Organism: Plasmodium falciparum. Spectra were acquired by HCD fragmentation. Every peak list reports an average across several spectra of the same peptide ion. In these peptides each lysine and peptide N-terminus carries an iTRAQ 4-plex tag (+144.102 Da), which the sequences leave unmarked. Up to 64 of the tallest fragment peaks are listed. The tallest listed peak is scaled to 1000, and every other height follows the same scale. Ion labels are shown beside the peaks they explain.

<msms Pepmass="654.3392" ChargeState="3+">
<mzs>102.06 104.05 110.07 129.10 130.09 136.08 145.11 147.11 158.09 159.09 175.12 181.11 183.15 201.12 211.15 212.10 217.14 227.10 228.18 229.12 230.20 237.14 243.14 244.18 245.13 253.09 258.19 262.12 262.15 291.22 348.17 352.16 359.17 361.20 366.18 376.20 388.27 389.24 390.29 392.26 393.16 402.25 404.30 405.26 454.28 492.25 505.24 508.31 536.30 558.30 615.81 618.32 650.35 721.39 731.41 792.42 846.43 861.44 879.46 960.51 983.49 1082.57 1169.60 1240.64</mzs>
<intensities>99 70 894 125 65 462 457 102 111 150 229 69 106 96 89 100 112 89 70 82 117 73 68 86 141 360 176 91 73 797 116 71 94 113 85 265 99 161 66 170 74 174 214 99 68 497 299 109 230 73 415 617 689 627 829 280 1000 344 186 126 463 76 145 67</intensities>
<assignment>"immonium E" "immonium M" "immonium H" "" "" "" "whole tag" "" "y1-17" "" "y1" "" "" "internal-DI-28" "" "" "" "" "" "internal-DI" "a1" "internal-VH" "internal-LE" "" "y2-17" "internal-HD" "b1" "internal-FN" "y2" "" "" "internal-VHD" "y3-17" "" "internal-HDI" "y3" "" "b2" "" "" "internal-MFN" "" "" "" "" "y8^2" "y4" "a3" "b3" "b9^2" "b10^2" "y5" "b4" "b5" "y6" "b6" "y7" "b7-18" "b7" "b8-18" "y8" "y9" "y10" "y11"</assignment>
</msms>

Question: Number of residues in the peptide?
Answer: Number of residues: 16.

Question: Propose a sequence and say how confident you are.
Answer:
1. IMFNAASVHDILENSR (99%)

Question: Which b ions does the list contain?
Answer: b1, b2, b3, b4, b5, b6, b7, b9 and b10.

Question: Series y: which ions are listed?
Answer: y1, y2, y3, y4, y5, y6, y7, y8, y9, y10 and y11.

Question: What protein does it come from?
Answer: Glutathione reductase (GR, O15770), residues 96 to 111.

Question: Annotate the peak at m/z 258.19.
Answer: The signal at m/z 258.19 corresponds to b1, namely the first residue (I), charge 1+.